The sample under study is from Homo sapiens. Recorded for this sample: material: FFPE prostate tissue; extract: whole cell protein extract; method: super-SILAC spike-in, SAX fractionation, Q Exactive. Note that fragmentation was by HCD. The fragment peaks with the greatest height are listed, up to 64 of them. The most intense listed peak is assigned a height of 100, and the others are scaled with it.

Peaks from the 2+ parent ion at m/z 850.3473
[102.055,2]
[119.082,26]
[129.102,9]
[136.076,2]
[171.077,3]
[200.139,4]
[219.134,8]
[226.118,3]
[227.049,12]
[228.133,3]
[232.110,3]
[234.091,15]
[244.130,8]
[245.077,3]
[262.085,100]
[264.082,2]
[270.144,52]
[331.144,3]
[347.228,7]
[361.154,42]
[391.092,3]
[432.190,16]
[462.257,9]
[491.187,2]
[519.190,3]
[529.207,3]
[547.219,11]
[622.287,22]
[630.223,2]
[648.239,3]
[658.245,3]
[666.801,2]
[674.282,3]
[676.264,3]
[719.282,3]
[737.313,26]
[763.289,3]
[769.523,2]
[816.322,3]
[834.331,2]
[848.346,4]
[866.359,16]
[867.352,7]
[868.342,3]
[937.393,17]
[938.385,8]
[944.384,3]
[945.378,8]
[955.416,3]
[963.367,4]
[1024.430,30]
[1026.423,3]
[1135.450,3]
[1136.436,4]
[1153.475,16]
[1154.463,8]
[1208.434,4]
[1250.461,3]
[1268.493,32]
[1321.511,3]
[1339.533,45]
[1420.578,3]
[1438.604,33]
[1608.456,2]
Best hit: TC(+57.02)VADESAEN(+0.98)C(+57.02)DKSL
Confidence: 99%
PTMs: carbamidomethylation on C2, deamidation on N10 and carbamidomethylation on C11; Molecular formula: C65H106N18O31S2; Bond coverage: 12 of 14; Protein: Albumin (ALB, P02768); Organism: Homo sapiens; Precursor neutral mass: 1698.680 Da; Order taken from the database: T1-C2, S14-L15
Matched peaks: 102.055: E immonium, 219.134: y2, 234.091: a2, 244.130: DK internal, 245.077: DE internal, 262.085: b2, 331.144: C(+57.02)VA internal, 347.228: y3, 361.154: b3, 391.092: N(+0.98)C(+57.02)D internal, 432.190: b4, 462.257: y4, 519.190: N(+0.98)C(+57.02)DK internal, 529.207: b5-H2O, 547.219: b5, 622.287: y5, 658.245: b6-H2O, 676.264: b6, 737.313: y6, 763.289: b7, 816.322: b8-H2O, 834.331: b8, 848.346: y7-H2O, 866.359: y7, 937.393: y8, 963.367: b9, 1024.430: y9, 1135.450: y10-H2O, 1136.436: y10-NH3, 1153.475: y10, 1268.493: y11, 1321.511: y12-H2O, 1339.533: y12, 1420.578: y13-H2O, 1438.604: y13